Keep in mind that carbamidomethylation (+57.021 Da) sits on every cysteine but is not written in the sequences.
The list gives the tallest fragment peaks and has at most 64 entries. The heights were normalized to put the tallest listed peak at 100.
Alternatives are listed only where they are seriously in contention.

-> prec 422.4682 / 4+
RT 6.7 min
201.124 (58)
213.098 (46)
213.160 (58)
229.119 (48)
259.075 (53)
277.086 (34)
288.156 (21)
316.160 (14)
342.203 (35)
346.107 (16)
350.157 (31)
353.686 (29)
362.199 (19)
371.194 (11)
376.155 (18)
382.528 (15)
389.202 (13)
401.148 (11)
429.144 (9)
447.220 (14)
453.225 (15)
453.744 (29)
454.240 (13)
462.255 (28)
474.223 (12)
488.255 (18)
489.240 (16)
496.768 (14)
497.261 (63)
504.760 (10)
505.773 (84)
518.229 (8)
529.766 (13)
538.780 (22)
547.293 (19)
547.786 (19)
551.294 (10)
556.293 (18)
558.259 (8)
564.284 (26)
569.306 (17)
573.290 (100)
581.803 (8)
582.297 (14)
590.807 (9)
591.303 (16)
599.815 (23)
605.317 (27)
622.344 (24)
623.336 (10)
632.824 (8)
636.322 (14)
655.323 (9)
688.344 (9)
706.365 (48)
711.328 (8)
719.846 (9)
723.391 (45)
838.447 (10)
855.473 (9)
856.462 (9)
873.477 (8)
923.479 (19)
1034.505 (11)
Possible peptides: unassigned
Observed mass: 1685.844 Da

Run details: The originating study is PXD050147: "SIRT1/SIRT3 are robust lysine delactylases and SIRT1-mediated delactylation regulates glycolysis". The biological source of the sample is Homo sapiens. The study asks whether the sirtuins SIRT1 and SIRT3 remove lysine lactylation (Kla) and which proteins they target. Proteins from wild-type, SIRT1 knockout and SIRT3 knockout HepG2 cells were digested, and lactylated or acetylated peptides were enriched with pan-specific antibodies and quantified. The sample: strain: HepG2; material: cells; health: hepatoblastoma; genotype: SIRT1 knockout; extract: lysine lactylation peptide enrichment (pan anti-Kla). The protease used was trypsin. The spectra come from Q Exactive HF, and fragmentation was by HCD.